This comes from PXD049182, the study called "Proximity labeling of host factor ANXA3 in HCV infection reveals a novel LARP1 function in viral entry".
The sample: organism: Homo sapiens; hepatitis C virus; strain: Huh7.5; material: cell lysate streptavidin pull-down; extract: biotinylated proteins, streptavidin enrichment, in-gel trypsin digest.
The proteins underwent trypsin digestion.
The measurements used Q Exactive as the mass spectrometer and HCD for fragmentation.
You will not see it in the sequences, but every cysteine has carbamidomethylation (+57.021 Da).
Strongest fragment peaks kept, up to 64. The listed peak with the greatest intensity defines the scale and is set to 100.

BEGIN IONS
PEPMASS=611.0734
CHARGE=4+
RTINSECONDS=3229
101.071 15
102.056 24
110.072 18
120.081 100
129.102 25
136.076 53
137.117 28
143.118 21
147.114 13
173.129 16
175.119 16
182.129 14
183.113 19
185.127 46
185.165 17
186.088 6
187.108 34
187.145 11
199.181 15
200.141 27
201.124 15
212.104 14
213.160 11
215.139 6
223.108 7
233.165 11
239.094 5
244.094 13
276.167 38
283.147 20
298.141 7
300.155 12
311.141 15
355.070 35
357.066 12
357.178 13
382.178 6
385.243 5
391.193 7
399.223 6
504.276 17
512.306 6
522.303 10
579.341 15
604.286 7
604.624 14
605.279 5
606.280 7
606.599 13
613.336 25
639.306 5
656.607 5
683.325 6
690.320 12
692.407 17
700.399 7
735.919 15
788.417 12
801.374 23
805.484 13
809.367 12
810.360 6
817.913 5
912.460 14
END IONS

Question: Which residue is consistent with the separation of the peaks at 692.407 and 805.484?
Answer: Here the gap is 113.077, a match for leucine or isoleucine (L/I) with its residue mass of 113.084.

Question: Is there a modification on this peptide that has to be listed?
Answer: Yes. To be listed: oxidation on M7, a heavy SILAC label on K15 and a heavy SILAC label on R22.

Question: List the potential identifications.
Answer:
1. QDLPNAM[Oxidation]NAAEITDK[Label:13C(6)15N(2)]LGLHSLR[Label:13C(6)15N(4)]: 98%

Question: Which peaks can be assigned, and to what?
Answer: 185.127 y1, 102.056 imm. E, 110.072 imm. H, 692.407 y6, 579.341 y10²⁺, 735.919 y13²⁺, 101.071 a1, 805.484 y7, 357.178 b3, 244.094 b2, 522.303 y4, 700.399 y12²⁺, 639.306 b6, 385.243 y3

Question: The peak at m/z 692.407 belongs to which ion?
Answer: The signal at m/z 692.407 is annotated y6: the last 6 residues (GLHSLR), charge 1+.

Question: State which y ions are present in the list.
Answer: y1, y3, y4, y6, y7, y10, y12 and y13.

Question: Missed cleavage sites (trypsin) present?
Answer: None.